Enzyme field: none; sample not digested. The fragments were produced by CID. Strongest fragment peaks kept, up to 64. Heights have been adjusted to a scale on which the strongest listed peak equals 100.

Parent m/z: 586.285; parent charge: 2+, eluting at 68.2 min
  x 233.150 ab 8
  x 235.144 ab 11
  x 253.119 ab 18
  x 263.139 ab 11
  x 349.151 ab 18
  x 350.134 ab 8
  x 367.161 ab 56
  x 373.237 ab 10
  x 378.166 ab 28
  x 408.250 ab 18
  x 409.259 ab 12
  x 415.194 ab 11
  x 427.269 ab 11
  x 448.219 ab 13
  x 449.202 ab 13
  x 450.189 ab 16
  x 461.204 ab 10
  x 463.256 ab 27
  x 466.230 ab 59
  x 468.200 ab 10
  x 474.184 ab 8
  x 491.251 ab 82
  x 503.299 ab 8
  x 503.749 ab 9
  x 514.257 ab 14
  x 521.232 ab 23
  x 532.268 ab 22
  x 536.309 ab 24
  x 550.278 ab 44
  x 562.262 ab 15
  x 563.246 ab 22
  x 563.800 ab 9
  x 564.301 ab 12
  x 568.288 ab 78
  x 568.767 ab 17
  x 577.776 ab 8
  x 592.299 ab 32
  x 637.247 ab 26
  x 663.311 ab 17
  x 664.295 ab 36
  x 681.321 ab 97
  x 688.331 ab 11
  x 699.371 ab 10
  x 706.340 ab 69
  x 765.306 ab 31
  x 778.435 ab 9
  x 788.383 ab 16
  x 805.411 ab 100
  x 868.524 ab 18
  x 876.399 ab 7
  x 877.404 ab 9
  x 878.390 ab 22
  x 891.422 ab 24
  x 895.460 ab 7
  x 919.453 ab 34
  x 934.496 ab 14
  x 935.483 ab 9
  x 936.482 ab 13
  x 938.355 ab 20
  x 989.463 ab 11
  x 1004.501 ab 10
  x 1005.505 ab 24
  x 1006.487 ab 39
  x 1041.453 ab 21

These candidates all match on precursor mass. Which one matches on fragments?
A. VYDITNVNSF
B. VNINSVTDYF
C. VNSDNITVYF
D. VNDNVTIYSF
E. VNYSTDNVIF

A (VYDITNVNSF). Totals of matched b and y ions: 12 for A, 1 for B, 1 for C, 3 for D and 1 for E.

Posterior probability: 0.99
Fragment matches:
m/z 253.119: y2
m/z 367.161: y3
m/z 466.230: y4
m/z 681.321: y6
m/z 263.139: b2
m/z 378.166: b3
m/z 491.251: b4
m/z 592.299: b5
m/z 706.340: b6
m/z 805.411: b7
m/z 919.453: b8
m/z 1006.487: b9
m/z 349.151: y3-H2O
m/z 350.134: y3-NH3
m/z 448.219: y4-H2O
m/z 449.202: y4-NH3
m/z 562.262: y5-H2O
m/z 563.246: y5-NH3
m/z 663.311: y6-H2O
m/z 664.295: y6-NH3
m/z 891.422: y8-H2O
m/z 688.331: b6-H2O
m/z 788.383: b7-NH3
m/z 989.463: b9-NH3
m/z 235.144: a2
m/z 463.256: a4
m/z 564.301: a5
m/z 577.776: prec-NH3^2
m/z 415.194: internal NVNS